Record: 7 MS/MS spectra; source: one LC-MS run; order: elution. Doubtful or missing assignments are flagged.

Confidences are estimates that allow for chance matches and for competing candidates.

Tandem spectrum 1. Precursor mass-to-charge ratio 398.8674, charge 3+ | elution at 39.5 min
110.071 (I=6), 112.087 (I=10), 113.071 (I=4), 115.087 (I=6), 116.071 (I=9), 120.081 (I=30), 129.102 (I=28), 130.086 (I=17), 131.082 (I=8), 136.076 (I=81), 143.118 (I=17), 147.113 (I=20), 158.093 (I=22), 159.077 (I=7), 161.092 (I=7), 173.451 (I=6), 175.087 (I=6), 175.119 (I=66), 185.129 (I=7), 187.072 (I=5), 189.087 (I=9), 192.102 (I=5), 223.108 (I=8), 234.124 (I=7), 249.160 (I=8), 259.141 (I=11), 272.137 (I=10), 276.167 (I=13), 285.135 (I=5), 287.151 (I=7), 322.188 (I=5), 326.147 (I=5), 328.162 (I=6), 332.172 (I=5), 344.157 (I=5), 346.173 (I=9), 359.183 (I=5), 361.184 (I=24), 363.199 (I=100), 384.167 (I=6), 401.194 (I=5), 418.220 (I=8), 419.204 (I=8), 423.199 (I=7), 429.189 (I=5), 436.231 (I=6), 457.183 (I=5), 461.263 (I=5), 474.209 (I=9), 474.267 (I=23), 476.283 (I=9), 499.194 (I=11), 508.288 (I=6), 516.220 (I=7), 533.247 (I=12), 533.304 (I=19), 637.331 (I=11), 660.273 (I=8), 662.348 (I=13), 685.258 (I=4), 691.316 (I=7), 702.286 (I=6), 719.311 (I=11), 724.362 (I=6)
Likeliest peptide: NFRN[+0.9840]EGISTR (fairly confident, 90%) / N[+0.9840]FRNEGISTR (doubtful, 10%)
Calculated mass: 1193.5789 Da
Bond coverage: 7 of 9
Annotation (first sequence): 112.087 -> imm(R-NH3); 120.081 -> imm(F); 158.093 -> y_1-NH3; 159.077 -> internal EG-CO; 161.092 -> internal ST-CO; 175.119 -> y_1; 187.072 -> internal EG; 189.087 -> internal ST; 234.124 -> a_2; 259.141 -> y_2-NH3; 272.137 -> internal RN[+0.9840]; 276.167 -> y_2; 346.173 -> y_3-NH3; 363.199 -> y_3; 401.194 -> b_3-NH3; 418.220 -> b_3; 419.204 -> internal FRN[+0.9840]; 476.283 -> y_4; 516.220 -> b_4-NH3; 533.247 -> b_4; 533.304 -> y_5; 662.348 -> y_6; 691.316 -> a_6; 702.286 -> b_6-NH3; 719.311 -> b_6

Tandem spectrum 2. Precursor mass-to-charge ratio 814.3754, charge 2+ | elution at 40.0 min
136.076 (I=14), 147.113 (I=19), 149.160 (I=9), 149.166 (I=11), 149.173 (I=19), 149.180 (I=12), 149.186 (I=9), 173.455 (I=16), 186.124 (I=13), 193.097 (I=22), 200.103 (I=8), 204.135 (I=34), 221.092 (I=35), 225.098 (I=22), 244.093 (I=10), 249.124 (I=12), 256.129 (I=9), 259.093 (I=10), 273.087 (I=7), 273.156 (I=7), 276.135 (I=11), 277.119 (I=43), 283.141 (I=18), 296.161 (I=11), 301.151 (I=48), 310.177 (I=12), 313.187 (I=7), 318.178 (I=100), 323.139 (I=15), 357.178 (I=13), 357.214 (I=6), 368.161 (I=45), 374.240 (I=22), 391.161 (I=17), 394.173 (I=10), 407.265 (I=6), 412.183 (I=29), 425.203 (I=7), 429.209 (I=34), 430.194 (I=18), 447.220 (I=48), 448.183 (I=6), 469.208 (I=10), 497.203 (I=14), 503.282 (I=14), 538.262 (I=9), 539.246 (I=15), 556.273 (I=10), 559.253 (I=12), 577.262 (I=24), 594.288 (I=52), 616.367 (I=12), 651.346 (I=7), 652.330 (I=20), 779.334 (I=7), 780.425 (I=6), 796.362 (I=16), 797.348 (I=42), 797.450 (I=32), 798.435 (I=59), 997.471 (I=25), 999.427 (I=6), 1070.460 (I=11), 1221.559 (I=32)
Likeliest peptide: EELGKAEQSESEYK as its M+1 isotope (doubtful, 35%)
Annotation: 136.076 -> imm(Y); 147.113 -> y_1; 259.093 -> b_2; 310.177 -> y_2; 999.427 -> y_8; 1070.460 -> y_9

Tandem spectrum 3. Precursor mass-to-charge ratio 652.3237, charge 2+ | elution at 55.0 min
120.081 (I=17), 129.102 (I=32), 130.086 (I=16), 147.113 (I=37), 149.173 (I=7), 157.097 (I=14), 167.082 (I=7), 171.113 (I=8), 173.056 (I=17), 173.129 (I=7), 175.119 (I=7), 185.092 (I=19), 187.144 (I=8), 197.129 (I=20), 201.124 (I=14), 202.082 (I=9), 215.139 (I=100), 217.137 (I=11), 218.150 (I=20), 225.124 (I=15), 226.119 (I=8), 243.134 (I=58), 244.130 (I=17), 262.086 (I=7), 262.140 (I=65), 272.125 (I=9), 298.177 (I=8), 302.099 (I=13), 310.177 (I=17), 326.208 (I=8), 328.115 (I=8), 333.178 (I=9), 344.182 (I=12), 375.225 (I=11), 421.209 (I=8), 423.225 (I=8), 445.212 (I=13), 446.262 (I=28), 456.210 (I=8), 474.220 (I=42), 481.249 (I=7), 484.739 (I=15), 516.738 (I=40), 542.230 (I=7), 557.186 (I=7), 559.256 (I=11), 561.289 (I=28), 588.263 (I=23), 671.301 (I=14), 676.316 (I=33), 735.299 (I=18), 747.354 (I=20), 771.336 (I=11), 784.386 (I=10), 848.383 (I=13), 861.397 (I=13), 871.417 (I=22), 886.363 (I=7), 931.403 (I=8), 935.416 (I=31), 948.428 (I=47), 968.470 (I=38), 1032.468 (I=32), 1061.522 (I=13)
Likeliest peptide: ELISNAN[+0.9840]DAIDK (confident, 99%)
Calculated mass: 1302.6303 Da
Bond coverage: 10 of 11
Annotation: 129.102 -> y_1-H2O; 130.086 -> y_1-NH3; 147.113 -> y_1; 173.129 -> internal IS-CO; 201.124 -> internal IS; 202.082 -> internal SN; 215.139 -> a_2; 225.124 -> b_2-H2O; 243.134 -> b_2; 244.130 -> y_2-H2O; 262.140 -> y_2; 302.099 -> internal AN[+0.9840]D; 375.225 -> y_3; 446.262 -> y_4; 561.289 -> y_5; 676.316 -> y_6; 747.354 -> y_7; 861.397 -> y_8; 931.403 -> y_9-NH3; 948.428 -> y_9; 1061.522 -> y_10

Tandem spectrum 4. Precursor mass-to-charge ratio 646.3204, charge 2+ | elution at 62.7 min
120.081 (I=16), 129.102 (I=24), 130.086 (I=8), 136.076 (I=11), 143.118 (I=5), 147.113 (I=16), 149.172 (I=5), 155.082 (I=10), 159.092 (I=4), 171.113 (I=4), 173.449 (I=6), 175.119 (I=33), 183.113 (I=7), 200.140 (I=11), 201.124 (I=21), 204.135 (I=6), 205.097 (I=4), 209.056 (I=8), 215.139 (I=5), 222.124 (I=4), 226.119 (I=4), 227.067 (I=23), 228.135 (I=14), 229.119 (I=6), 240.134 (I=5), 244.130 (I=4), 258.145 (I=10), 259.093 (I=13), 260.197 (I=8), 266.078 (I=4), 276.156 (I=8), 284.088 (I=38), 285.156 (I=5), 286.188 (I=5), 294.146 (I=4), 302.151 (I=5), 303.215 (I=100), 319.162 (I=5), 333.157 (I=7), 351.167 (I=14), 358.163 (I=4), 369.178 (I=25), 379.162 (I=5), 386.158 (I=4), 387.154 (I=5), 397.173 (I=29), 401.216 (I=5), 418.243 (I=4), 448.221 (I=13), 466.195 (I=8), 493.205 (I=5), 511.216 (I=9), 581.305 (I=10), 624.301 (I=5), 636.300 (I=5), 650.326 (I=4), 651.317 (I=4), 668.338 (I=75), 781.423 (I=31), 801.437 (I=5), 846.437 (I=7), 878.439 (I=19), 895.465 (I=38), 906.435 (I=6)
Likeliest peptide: EN[-17.0265]GLNISYDKR (leaning, 75%)
Annotation: 136.076 -> imm(Y); 143.118 -> internal GL-CO; 171.113 -> internal GL; 175.119 -> y_1; 183.113 -> internal IS-H2O; 200.140 -> internal LN-CO; 201.124 -> internal IS; 209.056 -> b_2-H2O; 227.067 -> b_2; 228.135 -> internal LN; 244.130 -> internal DK; 266.078 -> b_3-H2O; 284.088 -> b_3; 285.156 -> internal GLN; 286.188 -> y_2-NH3; 303.215 -> y_2; 369.178 -> a_4; 379.162 -> b_4-H2O; 397.173 -> b_4; 401.216 -> y_3-NH3; 418.243 -> y_3; 493.205 -> b_5-H2O; 511.216 -> b_5; 581.305 -> y_4; 624.301 -> b_6; 650.326 -> y_5-H2O; 651.317 -> y_5-NH3; 668.338 -> y_5; 781.423 -> y_6; 878.439 -> y_7-NH3; 895.465 -> y_7

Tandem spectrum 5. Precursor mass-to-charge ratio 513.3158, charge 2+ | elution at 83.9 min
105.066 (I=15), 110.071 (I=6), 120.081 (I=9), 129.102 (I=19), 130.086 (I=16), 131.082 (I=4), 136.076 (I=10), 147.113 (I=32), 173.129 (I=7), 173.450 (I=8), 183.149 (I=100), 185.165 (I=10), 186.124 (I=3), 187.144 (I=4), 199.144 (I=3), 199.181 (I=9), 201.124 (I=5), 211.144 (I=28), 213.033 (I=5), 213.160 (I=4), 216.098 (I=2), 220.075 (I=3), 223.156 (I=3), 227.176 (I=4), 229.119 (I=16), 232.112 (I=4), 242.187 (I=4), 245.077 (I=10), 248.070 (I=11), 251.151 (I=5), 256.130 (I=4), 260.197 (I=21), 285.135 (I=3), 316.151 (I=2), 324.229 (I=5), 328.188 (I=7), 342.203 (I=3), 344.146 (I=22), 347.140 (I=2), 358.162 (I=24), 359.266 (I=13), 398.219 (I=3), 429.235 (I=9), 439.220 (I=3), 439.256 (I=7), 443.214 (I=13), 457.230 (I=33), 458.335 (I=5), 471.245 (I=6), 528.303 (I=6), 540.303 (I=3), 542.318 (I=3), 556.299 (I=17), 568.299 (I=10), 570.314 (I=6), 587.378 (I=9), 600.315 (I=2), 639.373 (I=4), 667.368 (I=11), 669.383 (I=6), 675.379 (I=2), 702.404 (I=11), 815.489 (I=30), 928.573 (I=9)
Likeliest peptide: PILDEVVIK (confident, 99%)
Calculated mass: 1024.6168 Da
Bond coverage: 8 of 8
Annotation: 129.102 -> y_1-H2O; 130.086 -> y_1-NH3; 147.113 -> y_1; 183.149 -> a_2; 185.165 -> internal VI-CO; 199.144 -> internal VV; 199.181 -> internal IL-CO; 201.124 -> internal LD-CO; 211.144 -> b_2; 213.160 -> internal VI; 227.176 -> internal IL; 229.119 -> internal LD; 242.187 -> y_2-H2O; 245.077 -> internal DE; 260.197 -> y_2; 324.229 -> b_3; 328.188 -> internal EVV; 342.203 -> internal ILD; 344.146 -> internal DEV; 358.162 -> internal LDE; 359.266 -> y_3; 439.256 -> b_4; 443.214 -> internal DEVV; 457.230 -> internal LDEV; 458.335 -> y_4; 471.245 -> internal ILDE; 540.303 -> a_5; 568.299 -> b_5; 587.378 -> y_5; 639.373 -> a_6; 667.368 -> b_6; 702.404 -> y_6; 815.489 -> y_7; 928.573 -> y_8

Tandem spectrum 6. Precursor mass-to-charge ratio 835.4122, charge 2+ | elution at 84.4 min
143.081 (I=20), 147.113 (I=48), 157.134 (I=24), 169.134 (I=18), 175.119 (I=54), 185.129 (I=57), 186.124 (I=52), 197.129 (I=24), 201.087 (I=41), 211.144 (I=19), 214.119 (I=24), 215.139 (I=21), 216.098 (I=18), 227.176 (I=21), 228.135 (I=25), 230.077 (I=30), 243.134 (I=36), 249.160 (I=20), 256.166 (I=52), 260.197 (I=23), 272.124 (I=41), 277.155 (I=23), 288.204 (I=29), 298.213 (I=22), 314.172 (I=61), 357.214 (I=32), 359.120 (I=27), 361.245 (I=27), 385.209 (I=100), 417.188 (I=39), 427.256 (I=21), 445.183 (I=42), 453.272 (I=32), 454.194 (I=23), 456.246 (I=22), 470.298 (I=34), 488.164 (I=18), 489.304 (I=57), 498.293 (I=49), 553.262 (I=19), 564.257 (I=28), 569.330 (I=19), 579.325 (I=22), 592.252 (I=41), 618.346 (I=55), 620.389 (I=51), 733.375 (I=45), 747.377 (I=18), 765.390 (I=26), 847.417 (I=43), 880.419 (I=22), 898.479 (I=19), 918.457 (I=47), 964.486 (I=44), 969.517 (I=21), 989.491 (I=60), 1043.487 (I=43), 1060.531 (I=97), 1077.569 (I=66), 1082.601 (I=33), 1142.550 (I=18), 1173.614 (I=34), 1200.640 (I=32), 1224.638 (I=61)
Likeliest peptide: SGYHFIQNGTFELR as its M+1 isotope (fairly confident, 90%)
Calculated mass: 1667.8056 Da
Bond coverage: 6 of 13
Annotation: 175.119 -> y_1; 288.204 -> y_2; 417.188 -> a_4; 445.183 -> b_4; 553.262 -> b_10²⁺; 564.257 -> a_5; 592.252 -> b_5; 964.486 -> y_8; 1077.569 -> y_9; 1224.638 -> y_10

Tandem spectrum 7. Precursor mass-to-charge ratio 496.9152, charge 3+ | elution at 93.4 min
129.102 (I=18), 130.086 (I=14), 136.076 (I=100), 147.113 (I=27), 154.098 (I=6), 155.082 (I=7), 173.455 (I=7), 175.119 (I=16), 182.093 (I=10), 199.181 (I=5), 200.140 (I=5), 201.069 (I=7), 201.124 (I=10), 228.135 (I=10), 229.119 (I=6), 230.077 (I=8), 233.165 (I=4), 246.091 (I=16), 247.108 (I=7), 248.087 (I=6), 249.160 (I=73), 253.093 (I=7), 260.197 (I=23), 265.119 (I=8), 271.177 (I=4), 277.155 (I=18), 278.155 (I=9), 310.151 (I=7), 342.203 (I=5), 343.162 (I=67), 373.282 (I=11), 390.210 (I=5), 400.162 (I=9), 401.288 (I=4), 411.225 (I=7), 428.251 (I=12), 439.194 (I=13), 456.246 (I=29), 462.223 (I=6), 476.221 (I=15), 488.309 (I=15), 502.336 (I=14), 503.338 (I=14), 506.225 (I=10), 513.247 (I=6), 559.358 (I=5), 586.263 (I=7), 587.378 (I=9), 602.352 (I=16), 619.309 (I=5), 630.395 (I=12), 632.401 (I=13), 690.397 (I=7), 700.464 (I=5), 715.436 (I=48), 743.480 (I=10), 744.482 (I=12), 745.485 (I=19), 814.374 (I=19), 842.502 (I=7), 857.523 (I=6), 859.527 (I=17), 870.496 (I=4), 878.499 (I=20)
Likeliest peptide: QAQEFID[-18.0106]HFIMK (doubtful, 30%) / QAQE[-18.0106]FIDHFIMK (doubtful, 5%)
Annotation (first sequence): 129.102 -> y_1-H2O; 130.086 -> y_1-NH3; 147.113 -> y_1; 182.093 -> b_2-H2O; 278.155 -> y_2; 310.151 -> b_3-H2O; 439.194 -> b_4-H2O; 476.221 -> b_8²⁺; 586.263 -> b_5-H2O; 814.374 -> b_7

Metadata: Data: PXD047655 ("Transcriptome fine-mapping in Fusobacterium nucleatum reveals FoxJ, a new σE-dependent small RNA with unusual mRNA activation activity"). This sample is of Fusobacterium nucleatum subsp. nucleatum ATCC 23726 origin. Experimental condition: strain: ATCC 23726; material: cells; genome: NZ_CP028109.1. The peptides result from digestion with trypsin. Fragmentation by HCD; spectra measured on Orbitrap Fusion.